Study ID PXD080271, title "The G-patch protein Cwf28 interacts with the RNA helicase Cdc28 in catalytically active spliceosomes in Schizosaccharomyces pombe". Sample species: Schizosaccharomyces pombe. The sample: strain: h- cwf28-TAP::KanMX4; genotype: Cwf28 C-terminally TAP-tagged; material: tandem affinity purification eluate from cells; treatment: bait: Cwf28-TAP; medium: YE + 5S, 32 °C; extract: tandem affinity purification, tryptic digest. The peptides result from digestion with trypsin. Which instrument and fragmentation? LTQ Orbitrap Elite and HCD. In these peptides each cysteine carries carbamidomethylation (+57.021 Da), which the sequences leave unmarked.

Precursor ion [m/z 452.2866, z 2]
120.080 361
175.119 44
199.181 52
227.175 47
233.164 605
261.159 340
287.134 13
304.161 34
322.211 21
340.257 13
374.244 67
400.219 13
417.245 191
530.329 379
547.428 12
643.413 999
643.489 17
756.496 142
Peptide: FLLLIER - confident
Mass error: -0.3 ppm | Share of listed intensity explained: 99% | Backbone bonds with an ion: 6 of 6 | Protein's organism: Schizosaccharomyces pombe
What each peak is:
120.080 361 Imm-F
175.119 44 y1+
199.181 52 int. LL-CO
227.175 47 int. LL
233.164 605 a2+
261.159 340 b2+
287.134 13 y2-NH3+
304.161 34 y2+
322.211 21 y5++
340.257 13 int. LLL
374.244 67 b3+
400.219 13 y3-NH3+
417.245 191 y3+
530.329 379 y4+
547.428 12 ?
643.413 999 y5+
643.489 17 ?
756.496 142 y6+